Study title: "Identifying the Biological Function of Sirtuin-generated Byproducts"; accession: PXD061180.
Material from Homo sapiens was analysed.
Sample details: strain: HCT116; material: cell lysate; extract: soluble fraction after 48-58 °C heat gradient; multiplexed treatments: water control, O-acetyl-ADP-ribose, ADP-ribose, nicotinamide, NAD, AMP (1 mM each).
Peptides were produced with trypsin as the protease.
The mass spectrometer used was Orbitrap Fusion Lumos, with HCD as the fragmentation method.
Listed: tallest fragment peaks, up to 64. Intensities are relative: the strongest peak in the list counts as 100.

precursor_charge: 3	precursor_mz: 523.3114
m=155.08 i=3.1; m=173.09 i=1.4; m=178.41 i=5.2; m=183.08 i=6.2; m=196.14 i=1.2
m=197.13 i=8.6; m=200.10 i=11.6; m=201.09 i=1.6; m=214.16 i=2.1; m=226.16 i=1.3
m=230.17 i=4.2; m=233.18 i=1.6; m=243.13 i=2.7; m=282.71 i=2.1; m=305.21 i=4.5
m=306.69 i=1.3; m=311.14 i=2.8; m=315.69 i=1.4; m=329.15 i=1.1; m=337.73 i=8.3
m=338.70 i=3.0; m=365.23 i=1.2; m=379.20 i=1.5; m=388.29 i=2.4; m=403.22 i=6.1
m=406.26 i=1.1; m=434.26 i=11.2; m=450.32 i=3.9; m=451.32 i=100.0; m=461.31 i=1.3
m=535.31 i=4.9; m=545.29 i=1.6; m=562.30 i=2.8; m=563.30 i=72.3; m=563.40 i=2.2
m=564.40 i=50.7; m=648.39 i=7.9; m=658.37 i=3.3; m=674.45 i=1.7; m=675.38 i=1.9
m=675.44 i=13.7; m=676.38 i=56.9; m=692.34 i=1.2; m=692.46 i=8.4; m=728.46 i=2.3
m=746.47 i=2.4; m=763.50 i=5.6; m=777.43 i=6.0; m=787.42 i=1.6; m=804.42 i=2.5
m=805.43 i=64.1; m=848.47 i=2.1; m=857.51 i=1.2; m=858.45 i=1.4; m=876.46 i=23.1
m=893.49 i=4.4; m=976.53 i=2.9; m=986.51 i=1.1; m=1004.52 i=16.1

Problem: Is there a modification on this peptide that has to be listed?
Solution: Yes. Modification(s): a TMTpro tag on the N-terminus and a TMTpro tag on K8.

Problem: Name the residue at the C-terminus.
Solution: It is lysine (K).

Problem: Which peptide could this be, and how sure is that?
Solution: [+304.2071]-EEIEAQIK[+304.2071] [85%]; or [+304.2071]-EELEAQLK[+304.2071] [15%]

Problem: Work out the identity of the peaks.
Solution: 451.32 = y1, 226.16 = y1^2, 564.40 = y2, 282.71 = y2^2, 692.46 = y3, 763.50 = y4, 434.26 = b1, 563.30 = b2, 676.38 = b3, 805.43 = b4, 876.46 = b5, 1004.52 = b6, 674.45 = y3-H2O, 675.44 = y3-NH3, 746.47 = y4-NH3, 545.29 = b2-H2O, 658.37 = b3-H2O, 787.42 = b4-H2O, 858.45 = b5-H2O, 986.51 = b6-H2O, 406.26 = a1, 535.31 = a2, 648.39 = a3, 777.43 = a4, 848.47 = a5, 976.53 = a6, 173.09 = int EA-CO, 183.08 = int EA-H2O, 200.10 = int AQ, 201.09 = int EA, 243.13 = int EI, 311.14 = int EAQ-H2O, 329.15 = int EAQ, 305.21 = cleaved tag

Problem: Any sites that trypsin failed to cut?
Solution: Missed sites: 0.

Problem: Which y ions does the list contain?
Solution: y1, y2, y3 and y4.

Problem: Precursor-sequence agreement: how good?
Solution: The error is +0.6 ppm relative to the theoretical m/z of 523.3111.